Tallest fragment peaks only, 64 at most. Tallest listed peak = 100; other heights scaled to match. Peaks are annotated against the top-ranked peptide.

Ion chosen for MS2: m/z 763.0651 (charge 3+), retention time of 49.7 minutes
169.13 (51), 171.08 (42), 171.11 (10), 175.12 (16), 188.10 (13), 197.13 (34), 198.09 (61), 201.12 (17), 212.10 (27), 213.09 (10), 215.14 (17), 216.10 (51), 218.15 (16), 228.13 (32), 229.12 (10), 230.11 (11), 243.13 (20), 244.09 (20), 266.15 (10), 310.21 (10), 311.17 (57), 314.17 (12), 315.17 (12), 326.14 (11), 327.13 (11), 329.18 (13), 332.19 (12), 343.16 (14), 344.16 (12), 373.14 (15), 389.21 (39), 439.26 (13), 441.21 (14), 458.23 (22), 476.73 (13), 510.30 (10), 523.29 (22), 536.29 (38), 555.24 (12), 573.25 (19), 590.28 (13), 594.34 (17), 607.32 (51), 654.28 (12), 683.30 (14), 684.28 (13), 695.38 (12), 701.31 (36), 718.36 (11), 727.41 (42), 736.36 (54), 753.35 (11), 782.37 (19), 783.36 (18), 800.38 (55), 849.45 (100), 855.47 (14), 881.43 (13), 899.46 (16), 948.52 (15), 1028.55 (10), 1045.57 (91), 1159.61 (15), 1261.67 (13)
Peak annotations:
218.15,y2+
332.19,y3+
389.21,y4+
536.29,y5+
607.32,y6+
736.36,y7+
849.45,y8+
948.52,y9+
1045.57,y10+
523.29,y10++
1159.61,y11+
216.10,b2+
329.18,b3+
458.23,b4+
573.25,b5+
701.31,b6+
800.38,b7+
201.12,y2-NH3+
315.17,y3-NH3+
718.36,y7-H2O+
1028.55,y10-NH3+
198.09,b2-H2O+
311.17,b3-H2O+
555.24,b5-H2O+
683.30,b6-H2O+
684.28,b6-NH3+
782.37,b7-H2O+
881.43,b8-H2O+
188.10,a2+
169.13,int. PV-CO
197.13,int. PV
212.10,int. NP
215.14,int. TL
228.13,int. QV
230.11,int. QT
243.13,int. LE
244.09,int. DQ
310.21,int. PVL
314.17,int. LEA
326.14,int. QTN-H2O
343.16,int. DQV
344.16,int. QTN
373.14,int. EDQ
439.26,int. PVLE
441.21,int. QTNP
510.30,int. PVLEA
Possible sequences:
1) [Carbamidomethyl]-GTLEDQVVQTNPVLEAFGNAK 70%
Neutral mass: 2286.173 Da

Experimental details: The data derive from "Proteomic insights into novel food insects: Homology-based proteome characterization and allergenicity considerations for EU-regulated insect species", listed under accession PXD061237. The peptides result from digestion with trypsin. Recorded on Q Exactive HF.